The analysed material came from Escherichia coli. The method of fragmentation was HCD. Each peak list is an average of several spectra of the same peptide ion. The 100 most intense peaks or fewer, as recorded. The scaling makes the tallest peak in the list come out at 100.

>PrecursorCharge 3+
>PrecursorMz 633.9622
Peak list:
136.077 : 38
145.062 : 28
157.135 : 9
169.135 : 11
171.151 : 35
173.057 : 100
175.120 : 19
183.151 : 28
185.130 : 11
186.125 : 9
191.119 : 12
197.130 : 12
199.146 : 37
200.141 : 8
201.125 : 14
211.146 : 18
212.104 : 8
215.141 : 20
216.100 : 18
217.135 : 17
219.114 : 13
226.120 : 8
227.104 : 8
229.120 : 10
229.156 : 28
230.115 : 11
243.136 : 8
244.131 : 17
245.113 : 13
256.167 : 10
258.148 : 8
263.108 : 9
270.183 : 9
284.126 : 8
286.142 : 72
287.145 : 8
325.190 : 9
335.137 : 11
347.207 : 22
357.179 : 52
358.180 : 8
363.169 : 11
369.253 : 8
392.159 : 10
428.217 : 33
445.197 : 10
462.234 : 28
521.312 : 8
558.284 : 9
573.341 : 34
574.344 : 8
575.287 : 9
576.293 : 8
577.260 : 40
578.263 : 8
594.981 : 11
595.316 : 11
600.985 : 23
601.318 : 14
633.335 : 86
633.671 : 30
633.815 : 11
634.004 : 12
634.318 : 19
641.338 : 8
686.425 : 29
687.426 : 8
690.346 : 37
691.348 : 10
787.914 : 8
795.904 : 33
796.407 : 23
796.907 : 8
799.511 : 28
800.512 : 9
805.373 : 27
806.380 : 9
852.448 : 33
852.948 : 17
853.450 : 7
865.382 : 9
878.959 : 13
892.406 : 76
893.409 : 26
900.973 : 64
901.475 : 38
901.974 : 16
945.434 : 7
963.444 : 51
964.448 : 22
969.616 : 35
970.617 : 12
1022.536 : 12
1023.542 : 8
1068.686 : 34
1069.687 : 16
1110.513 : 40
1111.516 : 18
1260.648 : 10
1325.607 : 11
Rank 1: [Carbamyl]-ELAAFSQFASDLDDATR [0.99]
Modifications: carbamylation on the N-terminus
Formula: C81H122N22O31
Matched intensity: 39%
Cleavages seen: 14 of 16
Protein: ATP synthase subunit alpha (atpA, P0ABB0)
Protein positions: 402-418
Peak labels: 175.120 [y1] | 347.207 [y3] | 462.234 [y4] | 577.260 [y5] | 690.346 [y6] | 805.373 [y7] | 892.406 [y8] | 963.444 [y9] | 1110.513 [y10] | 1325.607 [y12] | 173.057 [b1] | 286.142 [b2] | 357.179 [b3] | 428.217 [b4] | 575.287 [b5] | 945.434 [y9-H2O] | 145.062 [a1] | 258.148 [a2] | 256.167 [int. LAA] | 363.169 [int. FSQ] | 287.145 [b2 13C] | 358.180 [b3 13C] | 578.263 [y5 13C] | 691.348 [y6 13C] | 806.380 [y7 13C] | 893.409 [y8 13C] | 964.448 [y9 13C] | 1111.516 [y10 13C]